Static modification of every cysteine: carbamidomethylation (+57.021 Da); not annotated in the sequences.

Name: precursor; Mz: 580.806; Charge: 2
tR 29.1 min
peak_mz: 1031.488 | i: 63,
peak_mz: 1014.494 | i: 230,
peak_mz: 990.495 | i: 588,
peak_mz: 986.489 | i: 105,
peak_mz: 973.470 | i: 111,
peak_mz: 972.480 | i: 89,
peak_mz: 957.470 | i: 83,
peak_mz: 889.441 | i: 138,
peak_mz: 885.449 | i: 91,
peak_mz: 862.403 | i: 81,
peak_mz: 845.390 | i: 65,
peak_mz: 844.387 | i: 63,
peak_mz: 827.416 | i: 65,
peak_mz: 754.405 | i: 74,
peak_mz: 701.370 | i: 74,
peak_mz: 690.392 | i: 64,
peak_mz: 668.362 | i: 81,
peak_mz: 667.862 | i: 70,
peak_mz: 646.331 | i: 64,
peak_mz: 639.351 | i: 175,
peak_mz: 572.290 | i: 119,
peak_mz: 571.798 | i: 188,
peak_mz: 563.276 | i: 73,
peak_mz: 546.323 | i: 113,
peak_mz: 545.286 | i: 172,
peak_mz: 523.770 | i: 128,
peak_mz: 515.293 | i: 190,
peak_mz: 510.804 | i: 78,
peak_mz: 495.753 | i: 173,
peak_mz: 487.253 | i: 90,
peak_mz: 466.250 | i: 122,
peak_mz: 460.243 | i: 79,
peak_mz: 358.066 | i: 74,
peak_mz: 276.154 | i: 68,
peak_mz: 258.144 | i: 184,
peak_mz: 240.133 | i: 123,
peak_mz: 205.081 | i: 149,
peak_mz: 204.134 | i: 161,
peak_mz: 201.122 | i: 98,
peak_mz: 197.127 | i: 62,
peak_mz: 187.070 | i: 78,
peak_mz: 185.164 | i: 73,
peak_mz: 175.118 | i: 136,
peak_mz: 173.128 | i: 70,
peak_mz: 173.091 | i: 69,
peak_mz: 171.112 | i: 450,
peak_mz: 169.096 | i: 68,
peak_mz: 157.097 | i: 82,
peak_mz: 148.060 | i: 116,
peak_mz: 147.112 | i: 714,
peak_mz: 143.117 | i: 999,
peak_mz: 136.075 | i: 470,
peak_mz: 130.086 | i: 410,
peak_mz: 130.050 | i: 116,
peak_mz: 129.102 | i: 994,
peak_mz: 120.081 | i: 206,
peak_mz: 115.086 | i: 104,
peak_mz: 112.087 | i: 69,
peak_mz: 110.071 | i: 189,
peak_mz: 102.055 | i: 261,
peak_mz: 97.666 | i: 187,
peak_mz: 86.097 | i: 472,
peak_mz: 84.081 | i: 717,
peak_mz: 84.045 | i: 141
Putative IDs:
1) AVTSRWPSEK [confident, 99%]
Molecular formula: C51H81N15O16
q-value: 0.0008
Precursor neutral mass: 1159.597 Da
Identified fragments: 84.045 immonium E-H2O | 84.081 immonium K-NH3 | 102.055 immonium E | 112.087 immonium R-NH3 | 129.102 y1-H2O | 130.086 y1-NH3 | 143.117 a2 | 147.112 y1 | 171.112 b2 | 173.128 int(VT-CO) | 201.122 int(VT) | 258.144 y2-H2O | 276.154 y2 | 460.243 y4 | 495.753 y8^2 | 515.293 b5 | 545.286 y9^2 | 571.798 precursor-H2O^2 | 572.290 precursor-NH3^2 | 701.370 b6 | 885.449 b8 | 889.441 y7 | 972.480 y8-H2O | 973.470 y8-NH3 | 990.495 y8 | 1014.494 b9

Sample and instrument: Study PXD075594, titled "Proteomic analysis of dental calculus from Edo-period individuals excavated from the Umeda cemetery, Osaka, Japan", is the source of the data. Calculus (<10 mg) decalcified with EDTA (Tryps-IN protocol); EDTA supernatant and washed pellet fractions digested with trypsin and Lys-C, C18 StageTip cleanup; LC-MS/MS on Orbitrap Q Exactive Plus. Conditions of this sample: organism: Homo sapiens; material: dental calculus (archaeological). Enzyme used for proteolysis: trypsin. Spectra from Q Exactive Plus, fragmentation method HCD.